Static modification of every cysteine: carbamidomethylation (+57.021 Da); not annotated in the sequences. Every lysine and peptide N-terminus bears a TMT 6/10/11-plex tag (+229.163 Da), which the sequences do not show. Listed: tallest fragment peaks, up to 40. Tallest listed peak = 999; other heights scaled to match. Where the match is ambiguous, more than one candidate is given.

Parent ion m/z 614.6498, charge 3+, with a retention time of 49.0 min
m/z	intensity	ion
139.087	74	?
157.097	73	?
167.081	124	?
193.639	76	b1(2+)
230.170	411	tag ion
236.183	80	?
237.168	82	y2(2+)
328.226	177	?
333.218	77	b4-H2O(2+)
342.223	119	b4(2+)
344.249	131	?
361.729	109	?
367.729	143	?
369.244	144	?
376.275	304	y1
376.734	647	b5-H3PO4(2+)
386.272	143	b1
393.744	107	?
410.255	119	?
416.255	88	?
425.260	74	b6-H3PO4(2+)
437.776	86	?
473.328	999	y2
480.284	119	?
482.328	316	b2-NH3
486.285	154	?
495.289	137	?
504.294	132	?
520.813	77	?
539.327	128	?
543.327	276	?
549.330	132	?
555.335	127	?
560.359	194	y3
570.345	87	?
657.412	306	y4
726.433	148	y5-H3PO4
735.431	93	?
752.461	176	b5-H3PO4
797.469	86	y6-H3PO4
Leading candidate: RLPSS(ph)PAS(ph)PSPK
Posterior probability: 0.80
Alternatives: RLPS(ph)SPAS(ph)PSPK (prob. 0.15)
Measured neutral mass: 1840.928 Da

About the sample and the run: Organism: Homo sapiens. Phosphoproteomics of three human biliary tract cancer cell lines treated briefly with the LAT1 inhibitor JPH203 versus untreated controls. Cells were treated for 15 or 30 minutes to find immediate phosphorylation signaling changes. Recorded for this sample: material: biliary tract cancer cells; strain: KKU-100; time: 30 min; extract: Fe(III)-IMAC phosphopeptide enrichment. The digesting enzyme was trypsin. Instrument for these spectra: Q Exactive.